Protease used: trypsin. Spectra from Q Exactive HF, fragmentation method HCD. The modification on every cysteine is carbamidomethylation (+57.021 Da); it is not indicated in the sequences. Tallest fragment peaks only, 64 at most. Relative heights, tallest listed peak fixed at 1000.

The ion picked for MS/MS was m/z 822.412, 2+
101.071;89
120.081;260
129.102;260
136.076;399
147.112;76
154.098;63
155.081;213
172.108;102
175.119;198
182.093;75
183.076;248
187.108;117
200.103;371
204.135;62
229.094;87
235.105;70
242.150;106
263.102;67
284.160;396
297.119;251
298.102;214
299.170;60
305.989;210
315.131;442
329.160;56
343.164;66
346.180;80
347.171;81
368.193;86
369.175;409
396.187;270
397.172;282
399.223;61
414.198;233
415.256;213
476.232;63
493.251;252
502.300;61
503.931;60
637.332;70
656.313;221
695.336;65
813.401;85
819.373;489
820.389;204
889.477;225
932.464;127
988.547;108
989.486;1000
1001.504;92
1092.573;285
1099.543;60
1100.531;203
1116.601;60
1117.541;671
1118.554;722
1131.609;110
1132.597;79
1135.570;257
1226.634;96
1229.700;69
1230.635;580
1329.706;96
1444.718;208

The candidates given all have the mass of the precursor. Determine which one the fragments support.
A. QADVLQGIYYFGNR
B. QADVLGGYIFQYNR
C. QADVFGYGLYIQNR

Option: A; peptide: QADVLQGIYYFGNR.

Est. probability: 0.99
Assignments: 175.119 (y1 +R) | 346.180 (y3 +GN) | 493.251 (y4 +F) | 656.313 (y5 +Y) | 819.373 (y6 +Y) | 932.464 (y7 +I) | 989.486 (y8 +G) | 1117.541 (y9 +Q) | 1230.635 (y10 +L) | 1329.706 (y11 +V) | 1444.718 (y12 +D) | 200.103 (b2 +QA) | 315.131 (b3 +D) | 414.198 (b4 +V) | 329.160 (y3-NH3) | 476.232 (y4-NH3) | 1100.531 (y9-NH3) | 182.093 (b2-H2O) | 183.076 (b2-NH3) | 297.119 (b3-H2O) | 298.102 (b3-NH3) | 396.187 (b4-H2O) | 397.172 (b4-NH3) | 637.332 (b6-H2O) | 695.336 (b7-NH3) | 101.071 (a1) | 172.108 (a2) | 813.401 (parent-H2O++) | 242.150 (internal-LQ) | 299.170 (internal-LQG) | 399.223 (internal-ADVL) | 120.081 (imm. F) | 136.076 (imm. Y) | 1118.554 (y9 isotope)
Likely interfering peptide: STLLIQVSSNVANLGK/2 at m/z 822.47, with 147.112 (y1) | 204.135 (y2) | 415.256 (b4) | 502.300 (y5) | 889.477 (y9) | 988.547 (y10) | 1116.601 (y11)